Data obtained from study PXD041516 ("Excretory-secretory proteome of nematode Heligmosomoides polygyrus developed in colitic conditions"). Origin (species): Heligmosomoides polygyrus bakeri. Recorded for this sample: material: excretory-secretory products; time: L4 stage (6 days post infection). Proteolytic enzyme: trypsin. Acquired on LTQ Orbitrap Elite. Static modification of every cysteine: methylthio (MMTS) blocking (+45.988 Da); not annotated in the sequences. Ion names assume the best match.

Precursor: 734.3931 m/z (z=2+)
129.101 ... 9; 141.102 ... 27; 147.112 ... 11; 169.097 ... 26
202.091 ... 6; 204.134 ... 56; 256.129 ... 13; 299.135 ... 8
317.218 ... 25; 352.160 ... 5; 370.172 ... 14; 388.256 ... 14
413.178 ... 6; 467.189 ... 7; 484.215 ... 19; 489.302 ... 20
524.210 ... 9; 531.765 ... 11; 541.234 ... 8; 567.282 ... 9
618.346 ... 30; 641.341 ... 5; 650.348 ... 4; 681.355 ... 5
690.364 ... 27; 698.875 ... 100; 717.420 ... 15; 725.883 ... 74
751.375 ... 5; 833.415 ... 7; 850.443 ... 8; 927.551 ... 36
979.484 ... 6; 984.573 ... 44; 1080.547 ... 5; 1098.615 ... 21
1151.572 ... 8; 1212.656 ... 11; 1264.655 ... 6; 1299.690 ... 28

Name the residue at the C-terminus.
Lysine (K)

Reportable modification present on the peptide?
No, none to report.

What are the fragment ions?
147.112: y1
204.134: y2
317.218: y3
388.256: y4
489.302: y5
618.346: y6
717.420: y7
927.551: y9
984.573: y10
1098.615: y11
1212.656: y12
1299.690: y13
650.348: y13^2+
698.875: y14^2+
169.097: b2
256.129: b3
370.172: b4
484.215: b5
541.234: b6
751.375: b8
850.443: b9
979.484: b10
1151.572: b12
1264.655: b13
129.101: y1-H2O
641.341: y13-H2O^2+
690.364: y14-NH3^2+
352.160: b4-H2O
467.189: b5-NH3
524.210: b6-NH3
833.415: b9-NH3
141.102: a2
725.883: precursor-NH3^2+
299.135: internal PSN
413.178: internal PSNN

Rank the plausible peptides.
1. APSNNGPLVETALGK: 99%